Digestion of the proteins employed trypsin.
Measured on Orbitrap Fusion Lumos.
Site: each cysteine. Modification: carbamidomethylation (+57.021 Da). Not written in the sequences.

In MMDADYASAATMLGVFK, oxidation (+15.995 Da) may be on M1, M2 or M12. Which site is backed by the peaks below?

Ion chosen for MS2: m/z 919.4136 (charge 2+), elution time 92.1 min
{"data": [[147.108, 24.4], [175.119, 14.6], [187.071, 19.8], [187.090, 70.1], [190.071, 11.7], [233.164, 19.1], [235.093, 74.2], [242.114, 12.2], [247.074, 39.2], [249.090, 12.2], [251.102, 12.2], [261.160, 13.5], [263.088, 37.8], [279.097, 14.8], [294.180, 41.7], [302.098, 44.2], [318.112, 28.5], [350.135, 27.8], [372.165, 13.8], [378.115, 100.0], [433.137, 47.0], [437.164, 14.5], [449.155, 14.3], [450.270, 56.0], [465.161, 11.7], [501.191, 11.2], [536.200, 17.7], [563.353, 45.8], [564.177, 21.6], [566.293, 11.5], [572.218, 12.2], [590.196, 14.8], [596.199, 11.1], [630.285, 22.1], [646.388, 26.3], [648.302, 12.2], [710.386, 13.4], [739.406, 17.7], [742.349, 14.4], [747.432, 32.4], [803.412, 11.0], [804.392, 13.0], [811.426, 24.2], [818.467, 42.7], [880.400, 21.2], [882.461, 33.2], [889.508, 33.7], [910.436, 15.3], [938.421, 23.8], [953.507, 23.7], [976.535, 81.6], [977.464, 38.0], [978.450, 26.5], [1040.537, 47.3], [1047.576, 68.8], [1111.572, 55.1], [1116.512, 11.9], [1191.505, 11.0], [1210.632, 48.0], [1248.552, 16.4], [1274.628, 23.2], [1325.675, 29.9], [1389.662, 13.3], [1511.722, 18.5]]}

The site that agrees with b3 at 378.115, y10 at 1040.537 and y11 at 1111.572 is M12 and not M2. Fits M12, not M1: b3 at 378.115, y10 at 1040.537 and y11 at 1111.572. The modification is placed on M12, which gives MMDADYASAATM[Oxidation]LGVFK.

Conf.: firm, 99%
Fragment assignments:
y2: 294.180
y4: 450.270
y5: 563.353
y6: 710.386
y7: 811.426
y8: 882.461
y9: 953.507
y10: 1040.537
y11: 1111.572
y12: 1274.628
y13: 1389.662
b2: 263.088
b3: 378.115
b4: 449.155
b5: 564.177
y6-CH4SO: 646.388
y7-CH4SO: 747.432
y8-CH4SO: 818.467
y9-CH4SO: 889.508
y10-CH4SO: 976.535
y11-CH4SO: 1047.576
y12-CH4SO: 1210.632
y13-CH4SO: 1325.675
y15-CH4SO: 1511.722
a2: 235.093
internal DAD: 302.098
internal MDA: 318.112
internal ADY: 350.135
internal MDAD: 433.137
internal DYAS: 437.164
internal DADY: 465.161